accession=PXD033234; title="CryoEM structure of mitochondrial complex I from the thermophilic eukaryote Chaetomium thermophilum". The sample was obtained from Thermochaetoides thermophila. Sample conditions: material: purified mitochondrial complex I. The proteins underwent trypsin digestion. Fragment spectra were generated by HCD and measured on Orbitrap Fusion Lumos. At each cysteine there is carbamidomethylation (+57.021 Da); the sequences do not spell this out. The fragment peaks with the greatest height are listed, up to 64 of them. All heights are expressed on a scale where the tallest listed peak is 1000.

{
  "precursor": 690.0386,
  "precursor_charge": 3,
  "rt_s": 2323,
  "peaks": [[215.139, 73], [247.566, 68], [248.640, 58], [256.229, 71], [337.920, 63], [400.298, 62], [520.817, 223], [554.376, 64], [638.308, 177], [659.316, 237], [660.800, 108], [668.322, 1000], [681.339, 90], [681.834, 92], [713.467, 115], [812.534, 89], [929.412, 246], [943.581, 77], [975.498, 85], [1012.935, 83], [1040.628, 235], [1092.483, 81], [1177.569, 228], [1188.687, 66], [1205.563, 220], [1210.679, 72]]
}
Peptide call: KDVGNWNDVPMVTKLPVR (0.90)
PTMs: none; Molecular formula: C92H150N26O26S; Monoisotopic mass: 2067.0935 Da; Precursor mass error: +0.2 ppm; Cleavages seen: 5 of 17; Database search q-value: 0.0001; Source protein: Protein transport protein SEC31 (CTHT_0002660, G0RZE3); Species: Chaetomium thermophilum; Order not fixed by the main ion series: K1-D8, T13-R18
Explained peaks: y6 713.467; y7 +V 812.534; y8 +M 943.581; y9 +P 1040.628; y9^2 520.817; b8 929.412